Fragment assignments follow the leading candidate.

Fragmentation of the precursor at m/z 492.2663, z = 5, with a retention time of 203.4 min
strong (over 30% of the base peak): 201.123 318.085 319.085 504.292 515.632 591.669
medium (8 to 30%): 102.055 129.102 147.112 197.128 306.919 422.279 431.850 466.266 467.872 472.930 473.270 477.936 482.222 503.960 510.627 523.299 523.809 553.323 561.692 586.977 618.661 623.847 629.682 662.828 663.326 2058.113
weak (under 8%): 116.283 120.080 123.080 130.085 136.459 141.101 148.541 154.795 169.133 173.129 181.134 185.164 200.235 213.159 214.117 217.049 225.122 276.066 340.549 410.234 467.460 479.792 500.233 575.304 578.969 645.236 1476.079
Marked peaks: 147.112 [y1]; 422.279 [y7^2]; 479.792 [y8^2]; 477.936 [y12^3]; 515.632 [y13^3]; 553.323 [y14^3]; 591.669 [y15^3]; 629.682 [y16^3]; 500.233 [b4]; 129.102 [y1-H2O]; 130.085 [y1-NH3]; 225.122 [b2-NH3]; 482.222 [b4-H2O]; 102.055 [E immonium]
Ranking:
1. QLEEANDLLRTESDTAVRLRK 99%
Modified residues: none; Monoisotopic mass: 2456.2983 Da; Precursor error: -1.3 ppm; Matched intensity: 39%; Protein match: Rho-associated protein kinase 1 (ROCK1, Q13464); Residues: 546-566; Order not shown by the fragments: Q1-E4, R10-S13, T15-R20

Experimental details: The sample was prepared from Homo sapiens. Sample details: material: colorectal tissue, microdissected cells (FFPE); clinical group: normal mucosa. Proteolysis: trypsin. The data were collected using HCD fragmentation.